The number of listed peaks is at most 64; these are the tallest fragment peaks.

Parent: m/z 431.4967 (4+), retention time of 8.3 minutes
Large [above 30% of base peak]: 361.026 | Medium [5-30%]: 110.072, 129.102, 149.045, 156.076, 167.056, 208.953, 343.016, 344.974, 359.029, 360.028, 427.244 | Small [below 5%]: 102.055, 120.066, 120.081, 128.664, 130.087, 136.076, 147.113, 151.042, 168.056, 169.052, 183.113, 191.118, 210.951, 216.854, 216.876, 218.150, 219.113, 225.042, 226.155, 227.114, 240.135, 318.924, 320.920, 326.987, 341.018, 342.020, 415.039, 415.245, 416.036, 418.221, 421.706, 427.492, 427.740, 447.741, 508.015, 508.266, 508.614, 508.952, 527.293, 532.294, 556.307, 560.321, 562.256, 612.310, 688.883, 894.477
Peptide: KAFEKPKPGKGKAEAH, probability 0.90
Formula: C78H127N23O21 | Calculated monoisotopic mass: 1721.9577 Da | Intensity explained: 17% | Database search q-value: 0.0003 | Measured neutral mass: 1721.958 Da | Order taken from the database: E4-K5, P6-K7, P8-K10, G11-E14
Peak annotations: {"y1": 156.076, "y2": 227.114, "y6": 612.310, "y9": 894.477, "y9^2": 447.741, "y11^2": 560.321, "y13^2": 688.883, "y14^3": 508.614, "y15^3": 532.294, "b7^2": 415.245, "b2-NH3": 183.113, "parent-NH3^4": 427.244, "imm. E": 102.055, "imm. H": 110.072, "imm. F": 120.081, "parent-NH3^4 M+1": 427.492, "parent-NH3^4 M+2": 427.740, "y14^3 M+1": 508.952}

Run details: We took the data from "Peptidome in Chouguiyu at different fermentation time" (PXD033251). Sample from Siniperca chuatsi. The study profiles the peptidome of Chouguiyu, a traditional fermented mandarin fish, after 0, 4 and 8 days of fermentation, with three samples per time point. It aims to identify ACE inhibitory peptides, their precursor proteins, and the microbes whose proteases may form them. Protease digestion: not performed. Spectra were acquired by HCD fragmentation; the instrument was Q Exactive HF.